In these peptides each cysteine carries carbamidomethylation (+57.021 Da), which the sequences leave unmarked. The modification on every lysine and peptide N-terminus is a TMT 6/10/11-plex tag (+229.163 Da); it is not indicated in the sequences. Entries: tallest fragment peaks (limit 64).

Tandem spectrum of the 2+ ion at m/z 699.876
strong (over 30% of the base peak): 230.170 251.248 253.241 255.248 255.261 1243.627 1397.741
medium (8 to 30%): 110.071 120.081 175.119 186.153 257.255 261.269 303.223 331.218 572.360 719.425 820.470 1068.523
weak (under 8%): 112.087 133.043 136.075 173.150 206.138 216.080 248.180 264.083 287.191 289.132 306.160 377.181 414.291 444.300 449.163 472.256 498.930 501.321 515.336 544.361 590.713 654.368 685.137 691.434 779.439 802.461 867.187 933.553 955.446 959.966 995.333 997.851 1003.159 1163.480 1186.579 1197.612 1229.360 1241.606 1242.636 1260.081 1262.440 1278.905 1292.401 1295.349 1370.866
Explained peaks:
m/z 175.119: y1
m/z 306.160: y2
m/z 955.446: y8
m/z 1068.523: y9
m/z 331.218: b1
m/z 444.300: b2
m/z 501.321: b3
m/z 572.360: b4
m/z 719.425: b5
m/z 820.470: b6
m/z 933.553: b7
m/z 289.132: y2-NH3
m/z 449.163: y3-NH3
m/z 802.461: b6-H2O
m/z 303.223: a1
m/z 544.361: a4
m/z 691.434: a5
m/z 112.087: R-NH3 immonium
m/z 120.081: F immonium
m/z 133.043: C(cam) immonium
m/z 230.170: cleaved tag
Plausible peptides:
  TLGAFTLCMR - 99%
Formula: C58[13C]4H104N15[15N]O16S2 | Theoretical neutral mass: 1397.7362 Da | Explained intensity: 28% | Observed mass: 1397.737 Da | Termini: one end was not made by the enzyme

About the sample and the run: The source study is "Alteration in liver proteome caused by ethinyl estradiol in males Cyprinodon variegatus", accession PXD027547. Species of origin: Cyprinodon variegatus. Conditions of this sample: run type: fraction series; material: liver; sex: male; TMT mix: 5 ethinyl estradiol 100 ng/L pools and 5 solvent control (DMSO) pools; time: 7 days exposure. The peptides come from proteins digested with trypsin. The instrument in this experiment was LTQ Orbitrap Elite.